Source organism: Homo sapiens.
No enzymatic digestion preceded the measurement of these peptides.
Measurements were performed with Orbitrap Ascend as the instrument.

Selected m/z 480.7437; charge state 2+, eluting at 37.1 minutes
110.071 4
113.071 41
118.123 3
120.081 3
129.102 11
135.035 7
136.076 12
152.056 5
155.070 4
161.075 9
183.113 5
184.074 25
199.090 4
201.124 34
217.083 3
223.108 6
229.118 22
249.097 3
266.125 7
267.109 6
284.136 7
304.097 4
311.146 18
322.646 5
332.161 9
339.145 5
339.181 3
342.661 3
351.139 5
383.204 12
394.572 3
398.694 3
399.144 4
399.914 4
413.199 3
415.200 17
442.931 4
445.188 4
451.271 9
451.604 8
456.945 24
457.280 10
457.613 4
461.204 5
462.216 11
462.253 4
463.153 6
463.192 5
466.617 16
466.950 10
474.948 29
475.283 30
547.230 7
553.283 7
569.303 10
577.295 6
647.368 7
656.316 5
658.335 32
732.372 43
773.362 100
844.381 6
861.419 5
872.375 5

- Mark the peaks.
  284.136 is y2, 383.204 is y3, 569.303 is y5, 732.372 is y6, 861.419 is y7, 229.118 is b2, 266.125 is y2-H2O, 267.109 is y2-NH3, 844.381 is y7-NH3, 461.204 is b4-H2O, 201.124 is a2, 110.071 is imm(H), 136.076 is imm(Y)

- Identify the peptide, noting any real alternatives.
  - VEYSVVQH	0.99